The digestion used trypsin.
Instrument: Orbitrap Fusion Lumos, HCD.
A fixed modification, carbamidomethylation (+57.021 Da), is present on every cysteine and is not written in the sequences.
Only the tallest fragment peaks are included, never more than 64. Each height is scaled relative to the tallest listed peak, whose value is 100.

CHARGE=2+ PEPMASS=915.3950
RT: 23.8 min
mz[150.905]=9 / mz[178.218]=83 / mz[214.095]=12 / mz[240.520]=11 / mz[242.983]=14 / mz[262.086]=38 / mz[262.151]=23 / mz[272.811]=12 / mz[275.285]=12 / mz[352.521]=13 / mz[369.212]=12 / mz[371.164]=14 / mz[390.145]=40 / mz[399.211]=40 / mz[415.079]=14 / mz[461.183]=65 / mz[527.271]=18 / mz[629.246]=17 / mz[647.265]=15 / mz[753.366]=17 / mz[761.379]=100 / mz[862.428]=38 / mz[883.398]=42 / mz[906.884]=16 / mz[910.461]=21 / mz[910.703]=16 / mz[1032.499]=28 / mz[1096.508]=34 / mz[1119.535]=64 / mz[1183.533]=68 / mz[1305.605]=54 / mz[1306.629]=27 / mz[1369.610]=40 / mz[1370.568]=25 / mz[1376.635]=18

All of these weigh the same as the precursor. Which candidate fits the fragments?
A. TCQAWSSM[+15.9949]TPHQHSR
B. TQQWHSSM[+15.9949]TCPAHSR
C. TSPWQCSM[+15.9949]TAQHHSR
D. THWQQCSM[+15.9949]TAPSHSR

A, namely TCQAWSSM[+15.9949]TPHQHSR. b and y ion matches: 12 for A, 2 for B, 2 for C and 2 for D.

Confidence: 0.99
Fragment ions: 761.379 (y6) | 1183.533 (y10) | 461.183 (b4) | 1119.535 (y10-CH4SO) | 1305.605 (y11-CH4SO) | 883.398 (prec-CH4SO++) | 399.211 (y3) | 390.145 (b3) | 1369.610 (y11) | 862.428 (y7) | 262.086 (b2) | 1096.508 (y9) | 1032.499 (y9-CH4SO) | 262.151 (y2) | 527.271 (y4) | 629.246 (b5-H2O) | 906.884 (prec-NH3++) | 647.265 (b5)